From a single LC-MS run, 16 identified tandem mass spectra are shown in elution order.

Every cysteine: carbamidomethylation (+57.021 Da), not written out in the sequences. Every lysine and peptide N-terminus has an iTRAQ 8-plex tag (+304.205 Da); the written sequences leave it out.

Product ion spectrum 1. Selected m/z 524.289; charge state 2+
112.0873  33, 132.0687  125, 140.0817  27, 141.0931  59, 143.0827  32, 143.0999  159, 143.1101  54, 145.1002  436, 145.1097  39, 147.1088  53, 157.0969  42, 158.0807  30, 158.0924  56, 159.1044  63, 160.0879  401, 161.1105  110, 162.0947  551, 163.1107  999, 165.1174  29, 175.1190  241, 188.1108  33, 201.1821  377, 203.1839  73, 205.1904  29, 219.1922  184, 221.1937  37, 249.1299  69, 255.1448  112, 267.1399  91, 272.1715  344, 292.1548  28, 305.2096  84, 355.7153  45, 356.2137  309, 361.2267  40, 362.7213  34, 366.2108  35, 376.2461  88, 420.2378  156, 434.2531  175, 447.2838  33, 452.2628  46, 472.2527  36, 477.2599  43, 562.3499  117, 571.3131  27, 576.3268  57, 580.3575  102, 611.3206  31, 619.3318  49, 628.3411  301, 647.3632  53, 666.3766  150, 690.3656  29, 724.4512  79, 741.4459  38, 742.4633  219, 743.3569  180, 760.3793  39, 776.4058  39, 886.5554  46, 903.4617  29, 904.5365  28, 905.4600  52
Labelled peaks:
y(2)+ 272.1715
y(1)+ 175.1190
y(2)-NH3+ 255.1448
b(1)+ 376.2461
tag ion 305.2096
b(3)+ 576.3268
y(1)-NH3+ 158.0924
b(4)+ 647.3632
b(5)+ 776.4058
y(4)+ 472.2527
b(2)+ 447.2838
R-NH3 immonium 112.0873
Likeliest peptide: AAEAEPR
How sure: highly likely, 90%
Not ruled out: n/a

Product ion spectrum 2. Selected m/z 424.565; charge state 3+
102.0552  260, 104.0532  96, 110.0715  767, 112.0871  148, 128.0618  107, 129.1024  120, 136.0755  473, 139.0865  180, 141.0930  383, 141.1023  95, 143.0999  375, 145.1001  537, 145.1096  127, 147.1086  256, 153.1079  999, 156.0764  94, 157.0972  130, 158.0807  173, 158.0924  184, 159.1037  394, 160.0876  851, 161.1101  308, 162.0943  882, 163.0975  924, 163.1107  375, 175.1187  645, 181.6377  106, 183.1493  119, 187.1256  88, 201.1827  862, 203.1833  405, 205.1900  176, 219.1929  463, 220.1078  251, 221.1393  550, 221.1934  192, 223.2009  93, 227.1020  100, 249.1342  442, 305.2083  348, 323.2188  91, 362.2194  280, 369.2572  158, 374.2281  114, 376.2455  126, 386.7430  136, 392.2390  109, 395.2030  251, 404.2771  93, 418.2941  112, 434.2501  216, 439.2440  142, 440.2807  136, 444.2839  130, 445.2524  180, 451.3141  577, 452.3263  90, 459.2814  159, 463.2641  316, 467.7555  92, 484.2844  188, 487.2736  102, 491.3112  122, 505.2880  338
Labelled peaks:
y(1)+ 175.1187
Y immonium 136.0755
y(3)+ 395.2030
y(1)-NH3+ 158.0924
R-NH3 immonium 112.0871
b(5)++ 439.2440
M immonium 104.0532
b(6)++ 467.7555
Likeliest peptide: RLGMDGYR
How sure: highly likely, 90%
Not ruled out: n/a

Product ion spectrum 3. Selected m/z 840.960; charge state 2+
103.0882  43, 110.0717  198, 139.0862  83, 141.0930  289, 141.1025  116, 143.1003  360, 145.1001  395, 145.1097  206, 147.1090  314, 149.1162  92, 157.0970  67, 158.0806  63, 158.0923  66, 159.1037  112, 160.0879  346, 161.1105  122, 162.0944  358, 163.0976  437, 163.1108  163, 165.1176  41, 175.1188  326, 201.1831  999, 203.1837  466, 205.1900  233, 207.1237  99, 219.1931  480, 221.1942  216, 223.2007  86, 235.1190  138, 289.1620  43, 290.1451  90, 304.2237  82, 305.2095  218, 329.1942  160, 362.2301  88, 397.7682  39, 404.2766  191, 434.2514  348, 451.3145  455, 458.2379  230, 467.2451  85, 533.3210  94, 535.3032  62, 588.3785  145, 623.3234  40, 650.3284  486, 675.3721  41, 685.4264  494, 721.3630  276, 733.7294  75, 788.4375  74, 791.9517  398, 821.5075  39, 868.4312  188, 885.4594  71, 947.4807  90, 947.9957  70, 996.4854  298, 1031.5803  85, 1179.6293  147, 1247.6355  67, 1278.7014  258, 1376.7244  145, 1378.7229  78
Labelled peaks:
y(3)+ 685.4264
b(3)+ 650.3284
y(1)+ 451.3145
b(1)+ 434.2514
b(6)+ 996.4854
b(4)+ 721.3630
tag ion 305.2095
H immonium 110.0717
b(5)+ 868.4312
y(2)+ 588.3785
y(6)+ 1031.5803
b(2)+ 535.3032
Likeliest peptide: ETDAFQPHK
How sure: almost certain, 99%
Not ruled out: n/a

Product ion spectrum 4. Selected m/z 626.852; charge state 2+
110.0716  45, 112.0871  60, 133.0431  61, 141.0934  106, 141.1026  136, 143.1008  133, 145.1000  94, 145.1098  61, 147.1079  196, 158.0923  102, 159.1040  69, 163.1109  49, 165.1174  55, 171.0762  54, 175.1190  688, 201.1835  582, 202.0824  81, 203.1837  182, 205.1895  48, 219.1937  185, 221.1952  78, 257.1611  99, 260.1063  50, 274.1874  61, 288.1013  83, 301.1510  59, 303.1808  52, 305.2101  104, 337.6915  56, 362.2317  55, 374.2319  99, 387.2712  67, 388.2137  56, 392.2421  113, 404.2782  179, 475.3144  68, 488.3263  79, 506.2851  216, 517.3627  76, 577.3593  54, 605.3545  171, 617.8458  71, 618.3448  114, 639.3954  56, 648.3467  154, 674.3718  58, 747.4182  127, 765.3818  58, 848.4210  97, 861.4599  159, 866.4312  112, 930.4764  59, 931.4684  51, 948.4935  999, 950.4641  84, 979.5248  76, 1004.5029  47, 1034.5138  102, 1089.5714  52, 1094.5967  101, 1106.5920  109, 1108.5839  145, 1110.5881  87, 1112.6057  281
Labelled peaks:
y(1)+ 175.1190
b(2)+ 506.2851
b(3)+ 605.3545
y(7)+ 861.4599
y(5)+ 648.3467
y(6)+ 747.4182
parent-NH3++ 618.3448
b(1)+ 392.2421
b(5)+ 866.4312
tag ion 305.2101
y(1)-NH3+ 158.0923
y(2)-NH3+ 257.1611
b(5)-H2O+ 848.4210
y(4)+ 488.3263
b(6)+ 979.5248
parent-H2O++ 617.8458
y(3)+ 387.2712
y(2)+ 274.1874
C(cam) immonium 133.0431
R-NH3 immonium 112.0871
b(4)+ 765.3818
a(3)+ 577.3593
Likeliest peptide: SNVCTLVR
How sure: almost certain, 99%
Not ruled out: n/a

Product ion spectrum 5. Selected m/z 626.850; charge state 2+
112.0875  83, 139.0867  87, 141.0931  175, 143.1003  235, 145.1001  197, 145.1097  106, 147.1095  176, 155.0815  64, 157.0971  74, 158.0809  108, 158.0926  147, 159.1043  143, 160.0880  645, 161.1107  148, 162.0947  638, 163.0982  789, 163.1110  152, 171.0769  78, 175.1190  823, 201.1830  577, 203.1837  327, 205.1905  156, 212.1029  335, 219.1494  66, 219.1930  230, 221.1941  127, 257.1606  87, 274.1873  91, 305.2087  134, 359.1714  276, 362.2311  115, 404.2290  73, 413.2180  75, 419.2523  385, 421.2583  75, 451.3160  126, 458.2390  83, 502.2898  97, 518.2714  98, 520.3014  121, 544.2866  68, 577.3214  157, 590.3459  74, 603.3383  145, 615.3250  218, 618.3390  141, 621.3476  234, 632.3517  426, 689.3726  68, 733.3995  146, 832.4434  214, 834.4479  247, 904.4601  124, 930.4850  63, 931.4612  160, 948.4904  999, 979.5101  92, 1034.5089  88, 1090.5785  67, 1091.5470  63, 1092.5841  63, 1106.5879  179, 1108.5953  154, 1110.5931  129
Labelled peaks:
y(1)+ 175.1190
y(5)+ 632.3517
b(1)+ 419.2523
int PNF 359.1714
y(7)+ 834.4479
b(3)+ 621.3476
y(5)-NH3+ 615.3250
b(5)+ 832.4434
y(1)-NH3+ 158.0926
y(6)+ 733.3995
b(3)-H2O+ 603.3383
parent-NH3++ 618.3390
b(2)+ 520.3014
y(4)-NH3+ 518.2714
b(2)-H2O+ 502.2898
b(6)+ 979.5101
y(2)+ 274.1873
y(2)-NH3+ 257.1606
R-NH3 immonium 112.0875
int PNFV 458.2390
y(3)+ 421.2583
y(3)-NH3+ 404.2290
Likeliest peptide: NTTPNFVR
How sure: almost certain, 99%
Not ruled out: n/a

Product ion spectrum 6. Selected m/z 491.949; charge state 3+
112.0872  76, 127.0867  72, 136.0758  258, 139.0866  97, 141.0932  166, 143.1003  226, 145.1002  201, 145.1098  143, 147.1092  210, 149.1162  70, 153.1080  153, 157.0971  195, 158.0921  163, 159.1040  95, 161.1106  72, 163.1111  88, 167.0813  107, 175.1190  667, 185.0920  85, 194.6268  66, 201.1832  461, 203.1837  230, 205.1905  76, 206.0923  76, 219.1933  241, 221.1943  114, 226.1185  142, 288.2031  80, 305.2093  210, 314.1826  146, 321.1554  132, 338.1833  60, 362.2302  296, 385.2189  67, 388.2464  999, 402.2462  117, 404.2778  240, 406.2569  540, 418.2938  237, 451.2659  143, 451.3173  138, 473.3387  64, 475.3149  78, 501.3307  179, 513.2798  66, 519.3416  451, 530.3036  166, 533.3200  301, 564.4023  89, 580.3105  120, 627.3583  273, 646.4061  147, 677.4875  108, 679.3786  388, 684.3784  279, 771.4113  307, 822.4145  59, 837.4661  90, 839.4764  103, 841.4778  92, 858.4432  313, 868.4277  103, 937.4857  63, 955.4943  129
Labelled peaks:
y(1)+ 175.1190
b(1)+ 406.2569
b(2)+ 519.3416
y(8)+ 858.4432
y(7)+ 771.4113
y(6)+ 684.3784
y(5)+ 627.3583
b(2)-H2O+ 501.3307
y(4)+ 530.3036
y(1)-NH3+ 158.0921
y(5)++ 314.1826
y(9)+ 955.4943
y(3)+ 402.2462
y(2)+ 288.2031
R-NH3 immonium 112.0872
y(3)-NH3+ 385.2189
y(4)-NH3+ 513.2798
y(9)-H2O+ 937.4857
Likeliest peptide: TLPSSGPQNLR
How sure: almost certain, 99%
Not ruled out: n/a

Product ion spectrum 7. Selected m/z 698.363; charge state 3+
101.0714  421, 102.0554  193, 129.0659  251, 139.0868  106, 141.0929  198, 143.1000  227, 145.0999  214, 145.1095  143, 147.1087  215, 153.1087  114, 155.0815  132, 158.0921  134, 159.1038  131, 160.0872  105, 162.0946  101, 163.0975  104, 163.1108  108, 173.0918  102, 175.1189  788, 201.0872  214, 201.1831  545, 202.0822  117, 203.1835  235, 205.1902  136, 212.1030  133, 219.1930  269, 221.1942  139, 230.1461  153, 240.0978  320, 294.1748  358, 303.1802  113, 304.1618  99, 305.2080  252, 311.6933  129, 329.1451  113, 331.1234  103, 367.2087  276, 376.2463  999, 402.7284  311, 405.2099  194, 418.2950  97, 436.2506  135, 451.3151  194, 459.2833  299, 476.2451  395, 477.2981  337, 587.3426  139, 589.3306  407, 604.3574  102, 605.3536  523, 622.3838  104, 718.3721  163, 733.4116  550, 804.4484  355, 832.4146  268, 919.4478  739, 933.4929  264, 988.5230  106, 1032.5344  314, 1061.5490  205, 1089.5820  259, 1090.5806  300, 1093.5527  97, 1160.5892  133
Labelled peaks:
b(1)+ 376.2463
y(1)+ 175.1189
y(8)+ 919.4478
b(4)+ 733.4116
b(3)+ 605.3536
Q immonium 101.0714
y(5)+ 589.3306
y(4)+ 476.2451
b(5)+ 804.4484
b(2)+ 477.2981
y(9)+ 1032.5344
b(2)-H2O+ 459.2833
y(7)+ 832.4146
b(6)+ 933.4929
int AE 201.0872
b(7)+ 1061.5490
y(3)+ 405.2099
E immonium 102.0554
y(6)+ 718.3721
b(3)-H2O+ 587.3426
y(1)-NH3+ 158.0921
y(10)+ 1160.5892
int AT-H2O 155.0815
int SN 202.0822
int QAE 329.1451
int SNE 331.1234
int AT 173.0918
y(2)+ 304.1618
Likeliest peptide: ATQQAEQLSNELATER
How sure: almost certain, 99%
Not ruled out: n/a

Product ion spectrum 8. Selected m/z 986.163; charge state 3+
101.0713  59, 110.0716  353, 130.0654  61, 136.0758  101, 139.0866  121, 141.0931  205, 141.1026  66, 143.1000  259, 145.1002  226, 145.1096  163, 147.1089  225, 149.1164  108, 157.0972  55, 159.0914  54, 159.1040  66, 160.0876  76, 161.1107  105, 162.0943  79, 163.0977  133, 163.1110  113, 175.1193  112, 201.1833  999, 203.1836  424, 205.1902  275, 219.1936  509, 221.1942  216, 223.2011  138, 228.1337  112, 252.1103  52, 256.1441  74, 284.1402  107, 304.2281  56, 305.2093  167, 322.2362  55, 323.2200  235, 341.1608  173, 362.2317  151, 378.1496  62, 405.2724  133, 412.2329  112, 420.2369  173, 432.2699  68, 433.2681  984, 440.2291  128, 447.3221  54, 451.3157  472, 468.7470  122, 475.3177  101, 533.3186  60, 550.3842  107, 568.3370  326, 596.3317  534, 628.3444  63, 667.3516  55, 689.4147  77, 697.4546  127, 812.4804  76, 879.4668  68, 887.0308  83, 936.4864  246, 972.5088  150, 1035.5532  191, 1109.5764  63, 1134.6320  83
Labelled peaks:
b(1)+ 433.2681
b(2)+ 596.3317
y(1)+ 451.3157
H immonium 110.0716
a(2)+ 568.3370
b(5)+ 936.4864
b(6)+ 1035.5532
int PWG 341.1608
tag ion 305.2093
y(5)+ 972.5088
a(1)+ 405.2724
int PWGV 440.2291
y(3)+ 697.4546
y(2)+ 550.3842
Y immonium 136.0758
b(7)+ 1134.6320
y(4)+ 812.4804
b(4)+ 879.4668
y(6)+ 1109.5764
Q immonium 101.0713
int PWGVVQ 667.3516
W immonium 159.0914
Likeliest peptide: QYPWGVVQVENENHCDFVK
How sure: almost certain, 99%
Not ruled out: n/a

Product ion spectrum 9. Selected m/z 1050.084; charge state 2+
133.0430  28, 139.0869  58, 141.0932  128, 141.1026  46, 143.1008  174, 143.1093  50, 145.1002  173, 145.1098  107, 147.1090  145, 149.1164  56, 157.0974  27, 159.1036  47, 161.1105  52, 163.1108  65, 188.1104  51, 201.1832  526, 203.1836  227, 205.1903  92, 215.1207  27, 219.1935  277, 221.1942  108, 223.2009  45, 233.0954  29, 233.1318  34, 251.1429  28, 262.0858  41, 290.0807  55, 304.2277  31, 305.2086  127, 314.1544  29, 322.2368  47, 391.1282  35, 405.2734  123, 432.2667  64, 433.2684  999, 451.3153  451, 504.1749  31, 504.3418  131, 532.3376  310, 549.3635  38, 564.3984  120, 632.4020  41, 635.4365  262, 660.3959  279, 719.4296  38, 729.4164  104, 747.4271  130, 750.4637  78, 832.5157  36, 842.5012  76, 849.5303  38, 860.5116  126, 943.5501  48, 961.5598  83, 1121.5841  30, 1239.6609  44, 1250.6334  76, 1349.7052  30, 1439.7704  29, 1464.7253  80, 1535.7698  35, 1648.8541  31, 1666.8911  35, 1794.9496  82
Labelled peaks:
b(1)+ 433.2684
y(1)+ 451.3153
b(2)+ 532.3376
b(3)+ 660.3959
y(3)+ 635.4365
a(2)+ 504.3418
b(4)+ 747.4271
b(5)+ 860.5116
a(1)+ 405.2734
y(2)+ 564.3984
b(4)-H2O+ 729.4164
b(6)+ 961.5598
b(10)+ 1464.7253
y(4)+ 750.4637
b(5)-H2O+ 842.5012
b(8)+ 1250.6334
int CE 290.0807
b(6)-H2O+ 943.5501
y(8)+ 1239.6609
a(3)+ 632.4020
int TC 262.0858
y(5)+ 849.5303
a(4)+ 719.4296
y(5)-NH3+ 832.5157
b(11)+ 1535.7698
y(12)+ 1666.8911
int TCE 391.1282
int CEVD 504.1749
b(12)+ 1648.8541
b(9)+ 1349.7052
b(7)+ 1121.5841
y(10)+ 1439.7704
C(cam) immonium 133.0430
Likeliest peptide: QVQSLTCEVDALK
How sure: almost certain, 99%
Not ruled out: n/a

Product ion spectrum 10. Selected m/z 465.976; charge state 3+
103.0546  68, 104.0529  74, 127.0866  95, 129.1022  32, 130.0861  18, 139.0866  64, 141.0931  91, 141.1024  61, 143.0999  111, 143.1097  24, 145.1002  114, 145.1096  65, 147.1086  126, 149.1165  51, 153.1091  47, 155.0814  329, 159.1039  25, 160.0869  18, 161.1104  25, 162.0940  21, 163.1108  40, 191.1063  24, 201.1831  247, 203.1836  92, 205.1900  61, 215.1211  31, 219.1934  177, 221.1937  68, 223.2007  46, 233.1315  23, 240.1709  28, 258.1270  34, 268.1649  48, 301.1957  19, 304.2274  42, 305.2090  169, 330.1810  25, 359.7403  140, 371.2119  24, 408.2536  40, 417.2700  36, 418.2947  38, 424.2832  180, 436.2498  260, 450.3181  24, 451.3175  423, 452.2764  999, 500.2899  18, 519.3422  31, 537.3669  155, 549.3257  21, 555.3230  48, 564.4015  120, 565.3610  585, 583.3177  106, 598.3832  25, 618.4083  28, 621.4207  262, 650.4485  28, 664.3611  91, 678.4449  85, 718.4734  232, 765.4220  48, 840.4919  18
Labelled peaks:
b(1)+ 452.2764
b(2)+ 565.3610
y(1)+ 451.3175
int PG 155.0814
y(3)+ 621.4207
y(4)+ 718.4734
a(1)+ 424.2832
tag ion 305.2090
a(2)+ 537.3669
y(4)++ 359.7403
y(2)+ 564.4015
int PG-CO 127.0866
b(3)+ 678.4449
int IPG 268.1649
a(3)+ 650.4485
Likeliest peptide: FIIPGLK
How sure: almost certain, 99%
Not ruled out: n/a

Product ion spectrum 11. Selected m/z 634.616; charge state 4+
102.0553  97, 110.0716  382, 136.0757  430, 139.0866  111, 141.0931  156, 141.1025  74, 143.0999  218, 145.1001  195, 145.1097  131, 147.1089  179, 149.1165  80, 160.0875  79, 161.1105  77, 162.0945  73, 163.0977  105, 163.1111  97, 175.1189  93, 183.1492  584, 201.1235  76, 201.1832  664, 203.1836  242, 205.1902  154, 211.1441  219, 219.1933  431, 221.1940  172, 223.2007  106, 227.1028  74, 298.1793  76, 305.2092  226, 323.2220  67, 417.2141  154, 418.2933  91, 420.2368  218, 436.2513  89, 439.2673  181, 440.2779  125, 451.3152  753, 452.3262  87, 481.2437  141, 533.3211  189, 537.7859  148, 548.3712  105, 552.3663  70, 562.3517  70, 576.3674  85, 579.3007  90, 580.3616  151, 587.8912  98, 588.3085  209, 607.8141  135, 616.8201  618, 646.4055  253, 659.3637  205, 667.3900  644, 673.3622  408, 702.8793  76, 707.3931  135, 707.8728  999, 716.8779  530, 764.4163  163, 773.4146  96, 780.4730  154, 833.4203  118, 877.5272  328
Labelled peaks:
b(10)-H2O++ 707.8728
y(1)+ 451.3152
y(3)+ 667.3900
b(8)++ 616.8201
int LP-CO 183.1492
b(10)++ 716.8779
b(9)++ 673.3622
y(5)+ 877.5272
tag ion 305.2092
int LP 211.1441
b(7)++ 588.3085
y(5)++ 439.2673
b(11)-H2O++ 764.4163
b(4)++ 417.2141
y(4)+ 780.4730
y(2)+ 580.3616
b(6)++ 537.7859
b(5)++ 481.2437
b(8)-H2O++ 607.8141
b(4)+ 833.4203
E immonium 102.0553
b(11)++ 773.4146
b(7)-H2O++ 579.3007
int LS 201.1235
y(2)-H2O+ 562.3517
Likeliest peptide: CRPDQLTGLSLLPLSEK
How sure: almost certain, 99%
Not ruled out: n/a

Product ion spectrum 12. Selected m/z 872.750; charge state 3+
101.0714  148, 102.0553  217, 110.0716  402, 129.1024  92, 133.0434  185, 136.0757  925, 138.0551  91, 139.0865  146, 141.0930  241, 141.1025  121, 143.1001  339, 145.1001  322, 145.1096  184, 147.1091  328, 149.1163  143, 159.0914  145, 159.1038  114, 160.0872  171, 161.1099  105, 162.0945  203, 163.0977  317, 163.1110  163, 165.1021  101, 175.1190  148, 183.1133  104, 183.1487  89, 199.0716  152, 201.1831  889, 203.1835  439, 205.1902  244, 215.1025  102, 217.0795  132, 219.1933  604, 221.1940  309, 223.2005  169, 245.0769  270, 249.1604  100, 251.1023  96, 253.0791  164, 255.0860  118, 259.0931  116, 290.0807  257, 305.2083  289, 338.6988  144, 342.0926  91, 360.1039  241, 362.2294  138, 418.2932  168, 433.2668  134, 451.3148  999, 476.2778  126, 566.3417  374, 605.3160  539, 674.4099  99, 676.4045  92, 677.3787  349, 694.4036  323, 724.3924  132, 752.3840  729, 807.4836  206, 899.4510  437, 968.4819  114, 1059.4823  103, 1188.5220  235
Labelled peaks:
y(1)+ 451.3148
Y immonium 136.0757
b(4)+ 752.3840
b(3)+ 605.3160
b(5)+ 899.4510
y(2)+ 566.3417
y(3)-NH3+ 677.3787
y(3)+ 694.4036
tag ion 305.2083
int DED 360.1039
b(7)+ 1188.5220
E immonium 102.0553
y(4)+ 807.4836
C(cam) immonium 133.0434
Q immonium 101.0714
y(3)-H2O++ 338.6988
b(1)+ 362.2294
a(4)+ 724.3924
b(2)+ 476.2778
b(6)+ 1059.4823
int DED-H2O 342.0926
Likeliest peptide: GNEFFCEVDEDYIQDK
How sure: almost certain, 99%
Not ruled out: n/a

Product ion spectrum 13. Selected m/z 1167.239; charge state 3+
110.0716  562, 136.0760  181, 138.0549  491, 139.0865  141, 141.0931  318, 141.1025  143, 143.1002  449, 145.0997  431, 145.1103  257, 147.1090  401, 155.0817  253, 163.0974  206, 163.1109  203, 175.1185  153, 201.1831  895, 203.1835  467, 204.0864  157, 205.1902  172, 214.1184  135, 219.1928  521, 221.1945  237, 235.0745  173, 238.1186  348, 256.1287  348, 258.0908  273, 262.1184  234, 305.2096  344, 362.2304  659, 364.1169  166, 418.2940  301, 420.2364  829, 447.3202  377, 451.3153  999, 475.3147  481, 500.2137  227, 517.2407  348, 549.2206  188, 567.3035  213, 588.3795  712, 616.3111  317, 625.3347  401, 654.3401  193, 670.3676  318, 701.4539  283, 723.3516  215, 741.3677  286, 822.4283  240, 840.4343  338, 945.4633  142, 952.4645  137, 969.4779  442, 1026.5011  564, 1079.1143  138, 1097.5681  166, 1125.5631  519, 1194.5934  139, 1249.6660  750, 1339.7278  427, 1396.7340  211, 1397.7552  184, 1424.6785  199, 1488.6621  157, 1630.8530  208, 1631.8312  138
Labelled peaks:
y(1)+ 451.3153
b(1)+ 420.2364
y(7)+ 1249.6660
y(2)+ 588.3795
b(7)+ 1026.5011
H immonium 110.0716
b(8)+ 1125.5631
b(6)+ 969.4779
y(7)++ 625.3347
int PGTFN 517.2407
int PGT 256.1287
int PGT-H2O 238.1186
tag ion 305.2096
b(5)+ 840.4343
b(4)+ 741.3677
y(3)+ 701.4539
b(5)-H2O+ 822.4283
b(4)-H2O+ 723.3516
b(2)+ 567.3035
y(8)+ 1396.7340
b(11)-CH4SO+ 1424.6785
b(3)+ 654.3401
Y immonium 136.0760
a(8)+ 1097.5681
int SM[Oxidation]E 364.1169
b(11)+ 1488.6621
b(9)-H2O+ 1194.5934
Likeliest peptide: DFSSVEGVSM[Oxidation]EPGTFNVFPCYQLHK
How sure: almost certain, 98%
Not ruled out: n/a

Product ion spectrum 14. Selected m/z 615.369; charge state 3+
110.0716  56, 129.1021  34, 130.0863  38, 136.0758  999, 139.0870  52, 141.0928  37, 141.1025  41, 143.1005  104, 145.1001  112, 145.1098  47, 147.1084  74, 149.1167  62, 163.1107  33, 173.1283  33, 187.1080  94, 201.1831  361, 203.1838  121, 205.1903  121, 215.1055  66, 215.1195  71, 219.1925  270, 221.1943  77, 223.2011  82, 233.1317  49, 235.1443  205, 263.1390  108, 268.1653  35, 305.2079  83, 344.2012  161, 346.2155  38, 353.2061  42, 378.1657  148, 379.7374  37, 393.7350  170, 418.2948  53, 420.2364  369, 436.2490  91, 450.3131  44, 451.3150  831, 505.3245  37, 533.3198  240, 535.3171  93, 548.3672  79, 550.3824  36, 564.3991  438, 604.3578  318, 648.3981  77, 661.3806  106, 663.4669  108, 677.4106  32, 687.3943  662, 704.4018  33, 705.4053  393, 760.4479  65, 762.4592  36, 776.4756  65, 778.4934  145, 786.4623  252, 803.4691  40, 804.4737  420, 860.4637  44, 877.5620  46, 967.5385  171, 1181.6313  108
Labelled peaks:
Y immonium 136.0758
y(1)+ 451.3150
b(4)-H2O+ 687.3943
y(2)+ 564.3991
b(5)+ 804.4737
b(4)+ 705.4053
b(1)+ 420.2364
b(3)+ 604.3578
b(5)-H2O+ 786.4623
b(2)+ 533.3198
int VY-CO 235.1443
b(6)+ 967.5385
int YVD 378.1657
y(4)+ 778.4934
int VY 263.1390
y(3)+ 663.4669
b(8)+ 1181.6313
a(5)+ 776.4756
y(5)+ 877.5620
a(2)+ 505.3245
a(4)+ 677.4106
Likeliest peptide: DLATVYVDVLK
How sure: almost certain, 99%
Not ruled out: n/a

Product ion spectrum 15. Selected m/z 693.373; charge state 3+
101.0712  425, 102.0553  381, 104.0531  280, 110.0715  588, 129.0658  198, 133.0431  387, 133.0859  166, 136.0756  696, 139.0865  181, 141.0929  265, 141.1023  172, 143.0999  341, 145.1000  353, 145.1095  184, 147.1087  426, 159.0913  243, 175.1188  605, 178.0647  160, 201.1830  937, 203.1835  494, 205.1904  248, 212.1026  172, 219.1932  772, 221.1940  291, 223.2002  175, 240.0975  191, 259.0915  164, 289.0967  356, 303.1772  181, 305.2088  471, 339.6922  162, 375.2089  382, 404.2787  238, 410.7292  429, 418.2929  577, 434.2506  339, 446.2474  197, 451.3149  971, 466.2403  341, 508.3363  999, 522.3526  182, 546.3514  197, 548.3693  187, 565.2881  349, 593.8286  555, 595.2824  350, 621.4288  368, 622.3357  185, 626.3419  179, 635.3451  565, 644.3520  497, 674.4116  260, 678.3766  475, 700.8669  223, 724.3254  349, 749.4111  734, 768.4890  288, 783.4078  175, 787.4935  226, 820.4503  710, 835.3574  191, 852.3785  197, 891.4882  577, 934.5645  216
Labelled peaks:
y(2)+ 508.3363
y(1)+ 451.3149
b(4)+ 749.4111
b(5)+ 820.4503
b(6)+ 891.4882
b(3)+ 678.3766
tag ion 305.2088
Q immonium 101.0712
C(cam) immonium 133.0431
E immonium 102.0553
y(3)+ 621.4288
b(2)+ 565.2881
b(1)+ 434.2506
y(4)+ 768.4890
M immonium 104.0531
y(10)++ 700.8669
Likeliest peptide: EMLAAACQMFLGK
How sure: almost certain, 99%
Not ruled out: n/a

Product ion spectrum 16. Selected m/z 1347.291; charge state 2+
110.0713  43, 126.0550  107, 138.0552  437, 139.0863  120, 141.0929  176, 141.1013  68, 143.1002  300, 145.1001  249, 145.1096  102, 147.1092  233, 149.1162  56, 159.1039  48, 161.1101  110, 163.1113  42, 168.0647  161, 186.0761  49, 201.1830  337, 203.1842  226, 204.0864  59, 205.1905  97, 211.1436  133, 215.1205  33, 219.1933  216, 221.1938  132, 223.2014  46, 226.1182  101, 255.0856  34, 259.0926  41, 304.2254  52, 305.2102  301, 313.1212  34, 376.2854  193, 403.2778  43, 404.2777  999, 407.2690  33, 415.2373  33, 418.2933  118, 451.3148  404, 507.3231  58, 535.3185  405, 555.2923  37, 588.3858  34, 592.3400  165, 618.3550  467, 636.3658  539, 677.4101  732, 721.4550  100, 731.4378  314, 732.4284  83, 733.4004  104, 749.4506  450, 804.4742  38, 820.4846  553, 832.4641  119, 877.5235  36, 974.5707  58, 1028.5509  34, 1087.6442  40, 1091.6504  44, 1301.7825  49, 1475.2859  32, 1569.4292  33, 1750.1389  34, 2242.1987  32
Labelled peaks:
b(1)+ 404.2777
y(3)+ 677.4101
b(5)+ 820.4846
b(3)+ 636.3658
b(3)-H2O+ 618.3550
b(4)+ 749.4506
b(2)+ 535.3185
y(1)+ 451.3148
b(4)-H2O+ 731.4378
tag ion 305.2102
a(1)+ 376.2854
int PL 211.1436
int APG 226.1182
a(4)+ 721.4550
a(2)+ 507.3231
y(9)+ 1301.7825
y(7)+ 1091.6504
b(8)+ 1087.6442
y(5)+ 877.5235
Likeliest peptide: VMTIAPGLFGTPLLTSLPEK
How sure: almost certain, 99%
Not ruled out: n/a

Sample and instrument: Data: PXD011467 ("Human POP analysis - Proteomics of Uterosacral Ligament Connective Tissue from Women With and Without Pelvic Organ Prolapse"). Sample: Homo sapiens. The sample: material: uterosacral ligament connective tissue. The peptides come from proteins digested with trypsin. The measurements were made on Q Exactive.